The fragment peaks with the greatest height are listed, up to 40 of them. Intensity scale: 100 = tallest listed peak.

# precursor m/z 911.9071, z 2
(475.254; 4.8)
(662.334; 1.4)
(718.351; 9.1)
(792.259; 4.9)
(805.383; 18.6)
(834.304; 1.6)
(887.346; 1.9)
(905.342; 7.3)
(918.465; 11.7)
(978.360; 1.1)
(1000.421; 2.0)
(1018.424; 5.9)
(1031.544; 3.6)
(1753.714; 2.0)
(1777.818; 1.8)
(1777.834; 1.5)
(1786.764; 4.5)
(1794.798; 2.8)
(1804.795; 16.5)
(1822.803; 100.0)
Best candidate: not identified
Observed mass: 1821.800 Da

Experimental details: Taxon: Homo sapiens. The protein sample was treated with trypsin for digestion. MS2 spectra: CID, acquired on timsTOF Pro.